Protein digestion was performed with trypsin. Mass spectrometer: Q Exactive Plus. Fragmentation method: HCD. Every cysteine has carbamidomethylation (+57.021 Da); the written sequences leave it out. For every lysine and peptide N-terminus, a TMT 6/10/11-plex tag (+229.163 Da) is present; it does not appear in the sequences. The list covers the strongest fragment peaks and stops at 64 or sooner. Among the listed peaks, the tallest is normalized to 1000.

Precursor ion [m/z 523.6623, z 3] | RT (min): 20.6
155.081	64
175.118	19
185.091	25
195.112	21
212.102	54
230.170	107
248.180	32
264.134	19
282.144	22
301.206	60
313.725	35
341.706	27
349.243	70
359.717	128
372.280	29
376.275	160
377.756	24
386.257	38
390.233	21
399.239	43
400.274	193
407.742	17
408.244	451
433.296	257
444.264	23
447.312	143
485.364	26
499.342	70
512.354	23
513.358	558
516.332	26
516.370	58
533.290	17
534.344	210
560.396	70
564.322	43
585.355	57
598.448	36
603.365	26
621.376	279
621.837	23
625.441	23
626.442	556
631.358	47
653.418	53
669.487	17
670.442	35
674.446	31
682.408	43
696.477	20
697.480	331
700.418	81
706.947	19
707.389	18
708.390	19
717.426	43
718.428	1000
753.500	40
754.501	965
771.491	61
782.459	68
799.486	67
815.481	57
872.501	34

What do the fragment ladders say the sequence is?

Taking the precursor at m/z 523.6623 with its charge of 3+, we get a neutral mass of 1567.965 Da.

y series, read from the C-terminus, starting from water plus a proton (19.018):
y1 376.275: +357.257 = K(+229.16)
y2 433.296: +57.021 = G
y3 534.344: +101.048 = T
y4 621.376: +87.032 = S
y5 718.428: +97.052 = P
y6 815.481: +97.053 = P
y7 872.501: +57.020 = G
Subtract the last y ion from the whole peptide (MH+): 696.47 = residues not identified by this step

b series from the N-terminal end, starting value H+ (1.007):
b1 301.206: +300.199 = A with the terminal +229.16
b2 400.274: +99.068 = V
b3 513.358: +113.084 = L/I
b4 626.442: +113.084 = L/I
b5 697.480: +71.038 = A
b6 754.501: +57.021 = G

AVLIAGPPSTGK is the matched peptide, and its calculated mass is 1567.970 Da. The steps do not tell L from I, so the letters chosen there are not shown by the ladders.

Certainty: 99%
Annotated peaks:
* 376.275 = y1
* 433.296 = y2
* 534.344 = y3
* 621.376 = y4
* 718.428 = y5
* 359.717 = y5(2+)
* 815.481 = y6
* 408.244 = y6(2+)
* 872.501 = y7
* 585.355 = y10(2+)
* 301.206 = b1
* 400.274 = b2
* 513.358 = b3
* 626.442 = b4
* 697.480 = b5
* 754.501 = b6
* 516.332 = y3-18
* 603.365 = y4-18
* 700.418 = y5-18
* 399.239 = y6-18(2+)
* 372.280 = a2
* 485.364 = a3
* 598.448 = a4
* 669.487 = a5
* 155.081 = internal GP
* 185.091 = internal PS
* 195.112 = internal PP
* 264.134 = internal PPS-18
* 282.144 = internal PPS
* 230.170 = whole tag